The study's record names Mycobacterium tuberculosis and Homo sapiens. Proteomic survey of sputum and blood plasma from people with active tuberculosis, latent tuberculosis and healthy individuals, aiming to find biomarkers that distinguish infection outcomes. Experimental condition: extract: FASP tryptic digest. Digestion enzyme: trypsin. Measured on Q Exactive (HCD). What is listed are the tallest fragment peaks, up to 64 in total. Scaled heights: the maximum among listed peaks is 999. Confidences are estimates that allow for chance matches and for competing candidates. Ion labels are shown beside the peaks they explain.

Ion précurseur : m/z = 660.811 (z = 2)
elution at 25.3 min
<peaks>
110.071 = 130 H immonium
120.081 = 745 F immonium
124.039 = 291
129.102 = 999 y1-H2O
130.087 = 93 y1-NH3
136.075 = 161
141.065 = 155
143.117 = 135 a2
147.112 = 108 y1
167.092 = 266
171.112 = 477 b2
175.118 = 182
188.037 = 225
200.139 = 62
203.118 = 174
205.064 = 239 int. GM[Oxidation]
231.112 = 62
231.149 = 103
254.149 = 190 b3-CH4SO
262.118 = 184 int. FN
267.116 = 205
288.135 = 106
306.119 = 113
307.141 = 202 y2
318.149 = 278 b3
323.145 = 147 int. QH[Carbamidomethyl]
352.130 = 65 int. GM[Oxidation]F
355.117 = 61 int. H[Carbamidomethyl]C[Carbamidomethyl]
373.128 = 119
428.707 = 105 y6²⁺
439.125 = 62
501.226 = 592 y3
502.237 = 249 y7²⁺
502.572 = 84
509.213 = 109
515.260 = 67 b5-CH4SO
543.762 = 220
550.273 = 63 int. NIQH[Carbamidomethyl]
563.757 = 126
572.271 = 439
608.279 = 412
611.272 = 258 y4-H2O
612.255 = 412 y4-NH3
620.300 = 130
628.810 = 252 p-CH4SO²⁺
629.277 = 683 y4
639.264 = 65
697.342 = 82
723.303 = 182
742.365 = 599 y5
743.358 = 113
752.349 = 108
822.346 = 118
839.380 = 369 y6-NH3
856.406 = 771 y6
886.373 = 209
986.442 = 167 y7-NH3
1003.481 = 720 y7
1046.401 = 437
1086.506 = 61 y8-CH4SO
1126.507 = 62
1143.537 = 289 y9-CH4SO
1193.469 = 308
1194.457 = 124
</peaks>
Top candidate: LGM[Oxidation]FNIQH[Carbamidomethyl]C[Carbamidomethyl]K [90%]
Mods: oxidation on M3, carbamidomethylation on H8 and carbamidomethylation on C9
Monoisotopic mass: 1319.6115 Da
Explained intensity: 63%
Backbone bonds with an ion: 8 of 9
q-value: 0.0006
Protein match: Alpha-1-antitrypsin (SERPINA1, P01009)
Measured neutral mass: 1319.607 Da
Stretches of unproven order: L1-G2